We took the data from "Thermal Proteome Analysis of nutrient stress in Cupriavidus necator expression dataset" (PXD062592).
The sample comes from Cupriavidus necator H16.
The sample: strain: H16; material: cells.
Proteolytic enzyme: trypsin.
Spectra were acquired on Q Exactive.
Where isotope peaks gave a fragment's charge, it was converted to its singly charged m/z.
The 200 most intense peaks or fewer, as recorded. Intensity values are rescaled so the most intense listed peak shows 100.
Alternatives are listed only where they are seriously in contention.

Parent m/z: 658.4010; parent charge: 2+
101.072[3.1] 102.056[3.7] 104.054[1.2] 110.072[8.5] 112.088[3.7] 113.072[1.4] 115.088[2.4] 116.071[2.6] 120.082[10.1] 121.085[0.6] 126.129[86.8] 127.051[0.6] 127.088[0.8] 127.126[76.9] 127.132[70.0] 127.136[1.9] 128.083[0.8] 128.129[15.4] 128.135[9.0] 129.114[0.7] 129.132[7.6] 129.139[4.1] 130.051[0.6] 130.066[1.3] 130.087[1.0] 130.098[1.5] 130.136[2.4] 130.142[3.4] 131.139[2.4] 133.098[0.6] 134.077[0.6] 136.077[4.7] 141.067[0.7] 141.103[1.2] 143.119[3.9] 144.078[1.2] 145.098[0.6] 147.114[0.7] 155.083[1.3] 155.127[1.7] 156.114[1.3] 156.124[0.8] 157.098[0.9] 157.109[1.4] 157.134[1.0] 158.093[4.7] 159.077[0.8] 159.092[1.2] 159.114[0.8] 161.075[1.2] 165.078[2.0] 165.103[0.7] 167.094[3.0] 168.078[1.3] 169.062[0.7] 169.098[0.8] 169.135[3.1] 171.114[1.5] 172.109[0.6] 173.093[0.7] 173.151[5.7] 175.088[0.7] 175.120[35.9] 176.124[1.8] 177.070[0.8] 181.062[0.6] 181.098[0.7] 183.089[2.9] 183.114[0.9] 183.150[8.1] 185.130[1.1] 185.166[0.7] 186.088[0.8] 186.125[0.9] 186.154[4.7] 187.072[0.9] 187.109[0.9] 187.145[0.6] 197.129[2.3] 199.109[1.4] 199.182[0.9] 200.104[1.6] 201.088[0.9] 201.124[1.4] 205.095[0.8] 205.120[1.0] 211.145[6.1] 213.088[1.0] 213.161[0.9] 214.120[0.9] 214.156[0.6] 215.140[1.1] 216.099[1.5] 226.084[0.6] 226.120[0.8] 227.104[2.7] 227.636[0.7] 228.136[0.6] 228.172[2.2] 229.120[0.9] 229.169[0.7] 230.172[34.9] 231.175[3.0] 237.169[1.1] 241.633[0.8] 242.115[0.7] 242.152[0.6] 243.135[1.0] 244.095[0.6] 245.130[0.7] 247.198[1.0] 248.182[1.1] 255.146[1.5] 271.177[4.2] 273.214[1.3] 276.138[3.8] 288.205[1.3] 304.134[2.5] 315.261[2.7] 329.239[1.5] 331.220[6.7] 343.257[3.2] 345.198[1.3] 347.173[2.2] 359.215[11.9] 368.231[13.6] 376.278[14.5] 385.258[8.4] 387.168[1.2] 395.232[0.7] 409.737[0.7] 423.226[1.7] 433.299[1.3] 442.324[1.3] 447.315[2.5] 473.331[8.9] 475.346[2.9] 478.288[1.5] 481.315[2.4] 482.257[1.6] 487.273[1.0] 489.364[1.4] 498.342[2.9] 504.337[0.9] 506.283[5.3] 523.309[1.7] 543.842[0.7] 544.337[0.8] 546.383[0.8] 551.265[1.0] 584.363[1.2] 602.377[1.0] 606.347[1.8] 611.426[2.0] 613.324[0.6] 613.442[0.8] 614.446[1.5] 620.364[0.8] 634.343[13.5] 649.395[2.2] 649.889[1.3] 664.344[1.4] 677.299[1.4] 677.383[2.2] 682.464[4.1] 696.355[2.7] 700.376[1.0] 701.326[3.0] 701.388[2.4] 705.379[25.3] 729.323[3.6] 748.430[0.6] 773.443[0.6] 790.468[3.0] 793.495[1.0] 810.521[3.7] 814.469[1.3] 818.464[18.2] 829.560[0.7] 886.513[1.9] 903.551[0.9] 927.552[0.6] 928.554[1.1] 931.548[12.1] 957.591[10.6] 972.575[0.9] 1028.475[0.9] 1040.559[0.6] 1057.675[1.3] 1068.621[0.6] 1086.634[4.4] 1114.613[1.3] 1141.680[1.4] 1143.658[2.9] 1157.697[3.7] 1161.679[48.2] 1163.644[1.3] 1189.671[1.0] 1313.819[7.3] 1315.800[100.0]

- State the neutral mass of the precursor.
  1314.787 Da, obtained as 2 × (m/z − 1.00728).

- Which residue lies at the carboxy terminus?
  Arginine [R].

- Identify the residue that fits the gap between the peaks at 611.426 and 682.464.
  The spacing comes out at 71.038. That corresponds to alanine (A), residue mass 71.037.

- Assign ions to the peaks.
  - y1 +R, 175.120
- y2 +L, 288.205
- y3 +P, 385.258
- y4 +L, 498.342
- y5 +I, 611.426
- y6 +A, 682.464
- y7 +Q, 810.521
- y8 +F, 957.591
- b1 +[TMT6plex]-E, 359.215
- b2 +F, 506.283
- b3 +Q, 634.343
- b4 +A, 705.379
- b5 +I, 818.464
- b6 +L, 931.548
- b8 +PL, 1141.680
- y1-18, 157.109
- y1-17, 158.093
- y2-17, 271.177
- y3-17, 368.231
- y4-17, 481.315
- y7-17, 793.495
- a1, 331.220
- a2, 478.288
- a3, 606.347
- a4, 677.383
- a5, 790.468
- a6, 903.551
- prec-18^2, 649.395
- prec, 1315.800
- int FQA, 347.173
- Q immonium, 101.072
- E immonium, 102.056
- R-17 immonium, 112.088
- F immonium, 120.082
- R immonium, 129.114
- tag ion, 230.172
- reporter ion, 126.129
- reporter ion, 127.126
- reporter ion, 127.132
- reporter ion, 127.136
- reporter ion, 128.129
- reporter ion, 128.135
- reporter ion, 129.132
- reporter ion, 129.139
- reporter ion, 130.136
- reporter ion, 130.142
- reporter ion, 131.139
- F immonium iso1, 121.085
- y1 iso1, 176.124
- tag ion iso1, 231.175

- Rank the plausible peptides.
  [TMT6plex]-EFQAILPLR
Assignment confidence: 0.99

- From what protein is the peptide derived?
  DNA topoisomerase 4 subunit B (parE, Q0K8C2), residues 453 to 461.

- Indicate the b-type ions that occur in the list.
  b1, b2, b3, b4, b5, b6 and b8.

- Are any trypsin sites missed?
  No site was missed.

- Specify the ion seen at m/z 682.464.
  The annotation at m/z 682.464 is y6, which stands for the last 6 residues (AILPLR), charge 1+.